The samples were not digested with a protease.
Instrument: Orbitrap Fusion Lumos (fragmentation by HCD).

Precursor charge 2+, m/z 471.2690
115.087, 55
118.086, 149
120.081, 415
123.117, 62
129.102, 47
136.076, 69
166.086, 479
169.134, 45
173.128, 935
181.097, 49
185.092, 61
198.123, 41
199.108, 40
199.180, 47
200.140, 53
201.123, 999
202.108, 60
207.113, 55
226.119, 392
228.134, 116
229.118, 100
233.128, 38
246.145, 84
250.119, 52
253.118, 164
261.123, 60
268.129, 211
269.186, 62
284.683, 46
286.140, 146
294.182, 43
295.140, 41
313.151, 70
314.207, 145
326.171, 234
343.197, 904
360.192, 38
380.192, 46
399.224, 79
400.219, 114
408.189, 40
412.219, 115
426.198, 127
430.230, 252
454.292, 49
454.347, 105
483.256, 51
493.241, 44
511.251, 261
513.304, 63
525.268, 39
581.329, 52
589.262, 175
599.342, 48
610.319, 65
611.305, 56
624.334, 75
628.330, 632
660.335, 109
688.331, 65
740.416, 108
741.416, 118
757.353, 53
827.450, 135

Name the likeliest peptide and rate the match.
SLIPTSPQV
Confidence: very strong, 99%
Alternatives: n/a

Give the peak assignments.
118.086	y1+
246.145	y2+
343.197	y3+
430.230	y4+
628.330	y6+
741.416	y7+
201.123	b2+
314.207	b3+
599.342	b6+
228.134	y2-H2O+
229.118	y2-NH3+
326.171	y3-NH3+
412.219	y4-H2O+
610.319	y6-H2O+
611.305	y6-NH3+
581.329	b6-H2O+
173.128	a2+
181.097	int(PT-H2O)
185.092	int(SP)
198.123	int(PQ-CO)
199.108	int(PT)
226.119	int(PQ)
268.129	int(PTS-H2O)
286.140	int(PTS)
295.140	int(SPQ-H2O)
313.151	int(SPQ)
399.224	int(IPTS)
511.251	int(PTSPQ)